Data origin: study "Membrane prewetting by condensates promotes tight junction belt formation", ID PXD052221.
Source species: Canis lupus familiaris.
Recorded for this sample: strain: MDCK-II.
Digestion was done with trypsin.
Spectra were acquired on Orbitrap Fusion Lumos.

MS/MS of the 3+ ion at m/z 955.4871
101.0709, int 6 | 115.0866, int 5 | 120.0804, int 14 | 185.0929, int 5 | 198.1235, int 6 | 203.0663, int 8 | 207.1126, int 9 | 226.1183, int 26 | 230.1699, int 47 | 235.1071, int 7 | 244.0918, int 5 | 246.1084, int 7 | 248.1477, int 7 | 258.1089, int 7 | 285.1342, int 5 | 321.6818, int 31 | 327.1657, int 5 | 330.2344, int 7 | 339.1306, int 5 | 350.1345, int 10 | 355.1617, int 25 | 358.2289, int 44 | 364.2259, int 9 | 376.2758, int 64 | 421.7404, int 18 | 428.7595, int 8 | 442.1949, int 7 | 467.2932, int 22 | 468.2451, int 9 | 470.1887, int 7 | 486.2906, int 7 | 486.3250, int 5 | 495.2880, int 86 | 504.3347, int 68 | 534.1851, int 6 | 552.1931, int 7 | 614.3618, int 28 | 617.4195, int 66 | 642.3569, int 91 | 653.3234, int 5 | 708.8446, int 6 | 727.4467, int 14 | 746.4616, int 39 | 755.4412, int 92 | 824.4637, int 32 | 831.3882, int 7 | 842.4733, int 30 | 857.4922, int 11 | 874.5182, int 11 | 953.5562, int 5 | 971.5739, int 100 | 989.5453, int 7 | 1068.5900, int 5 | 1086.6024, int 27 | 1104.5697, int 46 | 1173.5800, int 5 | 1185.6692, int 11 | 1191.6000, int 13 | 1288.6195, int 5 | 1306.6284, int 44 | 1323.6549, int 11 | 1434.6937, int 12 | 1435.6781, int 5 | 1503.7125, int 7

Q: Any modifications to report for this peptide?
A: Yes, as follows: a TMT 6/10/11-plex tag on the N-terminus and a TMT 6/10/11-plex tag on K21.

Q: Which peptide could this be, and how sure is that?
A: [TMT6plex]-QHFISFDSDQSGTVDPQELQK[TMT6plex] - 0.99

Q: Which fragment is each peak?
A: 101.07 = immonium Q, 120.08 = immonium F, 198.12 = internal-PQ-CO, 203.07 = internal-DS, 207.11 = internal-SF-CO, 226.12 = internal-PQ, 230.17 = cleaved tag, 235.11 = internal-SF, 244.09 = internal-DQ, 246.11 = internal-SGT, 248.15 = b2++, 258.11 = internal-QE, 285.13 = internal-HF, 321.68 = b3++, 330.23 = a1, 350.13 = internal-SFD, 355.16 = internal-PQE, 358.23 = b1, 376.28 = y1, 421.74 = b5++, 428.76 = y5-H2O++, 467.29 = a2, 468.25 = internal-PQEL, 470.19 = internal-DPQE, 486.29 = y6++, 486.33 = y2-H2O, 495.29 = b2, 504.33 = y2, 614.36 = a3, 617.42 = y3, 642.36 = b3, 708.84 = b10-H2O++, 727.45 = a4, 746.46 = y4, 755.44 = b4, 824.46 = b5-H2O, 831.39 = b13-H2O++, 842.47 = b5, 857.49 = y5-NH3, 874.52 = y5, 953.56 = y6-H2O, 971.57 = y6, 989.55 = b6, 1068.59 = y7-H2O, 1086.60 = y7, 1104.57 = b7, 1173.58 = b8-H2O, 1185.67 = y8, 1191.60 = b8, 1288.62 = b9-H2O, 1306.63 = b9, 1434.69 = b10, 1503.71 = b11-H2O

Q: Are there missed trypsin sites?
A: Zero.

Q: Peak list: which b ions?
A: b1, b2, b3, b4, b5, b6, b7, b8, b9 and b10.

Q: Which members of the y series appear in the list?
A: y1, y2, y3, y4, y5, y6, y7 and y8.